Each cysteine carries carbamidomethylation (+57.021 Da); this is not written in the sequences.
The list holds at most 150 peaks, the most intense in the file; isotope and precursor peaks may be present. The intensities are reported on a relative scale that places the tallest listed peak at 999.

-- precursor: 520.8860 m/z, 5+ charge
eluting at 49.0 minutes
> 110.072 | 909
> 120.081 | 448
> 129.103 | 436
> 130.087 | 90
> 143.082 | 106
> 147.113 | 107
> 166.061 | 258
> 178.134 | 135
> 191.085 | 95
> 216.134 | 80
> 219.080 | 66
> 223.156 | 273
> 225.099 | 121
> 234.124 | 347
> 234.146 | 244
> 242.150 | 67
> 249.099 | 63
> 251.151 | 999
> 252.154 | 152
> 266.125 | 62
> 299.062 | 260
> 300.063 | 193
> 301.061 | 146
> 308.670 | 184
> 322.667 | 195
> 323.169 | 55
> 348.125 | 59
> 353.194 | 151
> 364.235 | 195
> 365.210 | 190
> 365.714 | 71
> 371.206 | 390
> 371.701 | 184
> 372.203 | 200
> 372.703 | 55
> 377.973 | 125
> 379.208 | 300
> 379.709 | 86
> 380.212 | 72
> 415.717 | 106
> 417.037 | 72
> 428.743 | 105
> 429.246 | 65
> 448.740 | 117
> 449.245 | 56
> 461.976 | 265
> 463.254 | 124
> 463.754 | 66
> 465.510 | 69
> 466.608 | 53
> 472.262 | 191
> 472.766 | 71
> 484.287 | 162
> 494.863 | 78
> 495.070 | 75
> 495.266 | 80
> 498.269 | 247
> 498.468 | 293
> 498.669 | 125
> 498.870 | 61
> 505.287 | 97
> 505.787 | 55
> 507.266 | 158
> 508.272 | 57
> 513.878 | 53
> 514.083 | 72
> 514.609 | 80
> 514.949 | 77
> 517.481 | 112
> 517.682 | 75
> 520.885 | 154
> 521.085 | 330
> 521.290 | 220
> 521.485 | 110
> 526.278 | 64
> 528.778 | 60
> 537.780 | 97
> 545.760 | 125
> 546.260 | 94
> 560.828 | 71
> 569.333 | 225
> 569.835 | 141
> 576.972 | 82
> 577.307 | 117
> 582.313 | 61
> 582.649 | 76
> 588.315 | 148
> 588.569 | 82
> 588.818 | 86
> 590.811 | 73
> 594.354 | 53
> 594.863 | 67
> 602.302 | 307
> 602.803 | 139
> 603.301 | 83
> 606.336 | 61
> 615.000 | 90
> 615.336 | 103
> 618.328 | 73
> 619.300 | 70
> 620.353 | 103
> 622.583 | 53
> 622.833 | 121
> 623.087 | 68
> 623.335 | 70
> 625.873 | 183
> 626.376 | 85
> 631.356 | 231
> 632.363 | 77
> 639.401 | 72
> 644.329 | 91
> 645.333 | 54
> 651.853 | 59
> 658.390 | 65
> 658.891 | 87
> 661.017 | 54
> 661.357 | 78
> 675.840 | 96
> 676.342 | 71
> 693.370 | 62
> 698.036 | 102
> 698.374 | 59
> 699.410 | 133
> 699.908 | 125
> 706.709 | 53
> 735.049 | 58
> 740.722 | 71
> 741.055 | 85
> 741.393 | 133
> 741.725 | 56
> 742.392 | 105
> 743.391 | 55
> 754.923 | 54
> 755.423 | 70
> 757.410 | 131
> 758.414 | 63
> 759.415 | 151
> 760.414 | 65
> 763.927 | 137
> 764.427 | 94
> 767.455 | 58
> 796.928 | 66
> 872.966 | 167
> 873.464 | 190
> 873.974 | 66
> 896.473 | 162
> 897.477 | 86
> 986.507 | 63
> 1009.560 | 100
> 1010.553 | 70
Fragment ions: 147.113 y1 +K, 234.146 y2 +S, 371.206 y3 +H, 484.287 y4 +L, 631.356 y5 +F, 759.415 y6 +Q, 896.473 y7 +H, 448.740 y7²⁺, 1009.560 y8 +L, 505.287 y8²⁺, 569.333 y9²⁺ +K, 625.873 y10²⁺ +L, 699.410 y11²⁺ +F, 466.608 y11³⁺, 763.927 y12²⁺ +E, 872.966 y14²⁺ +SM, 582.313 y14³⁺, 661.017 y16³⁺ +HV, 498.269 y20⁵⁺, 251.151 b2 +LH, 364.235 b3 +L, 620.353 b5 +QQ, 757.410 b6 +H, 379.208 b6²⁺, 428.743 b7²⁺ +V, 472.262 b8²⁺ +S, 537.780 b9²⁺ +M, 602.302 b10²⁺ +E, 675.840 b11²⁺ +F, 129.103 y1-H2O, 130.087 y1-NH3, 216.134 y2-H2O, 353.194 y3-H2O, 371.701 y6-NH3²⁺, 754.923 y12-H2O²⁺, 755.423 y12-NH3²⁺, 463.254 b8-H2O²⁺, 528.778 b9-H2O²⁺, 223.156 a2, 517.481 precursor-NH3⁵⁺, 520.885 precursor⁵⁺, 191.085 int. SM-CO, 219.080 int. SM, 225.099 int. HS, 242.150 int. LQ, 266.125 int. QH, 348.125 int. SME, 507.266 int. HLQQ, 526.278 int. LHQF, 110.072 imm. H, 120.081 imm. F, 252.154 b2 isotope, 379.709 b6²⁺ isotope, 380.212 b6²⁺ 2nd isotope, 429.246 b7²⁺ isotope, 449.245 y7²⁺ isotope, 463.754 b8-H2O²⁺ isotope, 472.766 b8²⁺ isotope, 498.468 y20⁵⁺ isotope, 498.669 y20⁵⁺ 2nd isotope, 498.870 y20⁵⁺ 3rd isotope, 505.787 y8²⁺ isotope, 508.272 int. HLQQ isotope, 517.682 precursor-NH3⁵⁺ isotope, 521.085 precursor⁵⁺ isotope, 521.290 precursor⁵⁺ 2nd isotope, 569.835 y9²⁺ isotope, 582.649 y14³⁺ isotope, 602.803 b10²⁺ isotope, 603.301 b10²⁺ 2nd isotope, 626.376 y10²⁺ isotope, 632.363 y5 isotope, 661.357 y16³⁺ isotope, 676.342 b11²⁺ isotope, 699.908 y11²⁺ isotope, 758.414 b6 isotope, 760.414 y6 isotope, 764.427 y12²⁺ isotope, 873.464 y14²⁺ isotope, 897.477 y7 isotope
Best hit: LHLQQHVSMEFLKLHQFLHSK - 0.99
Precursor error: +3.5 ppm; Backbone bonds with an ion: 19 of 20; Measured neutral mass: 2599.394 Da

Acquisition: Source organism: Homo sapiens. Cleaved with trypsin. Ion dissociation was performed by HCD.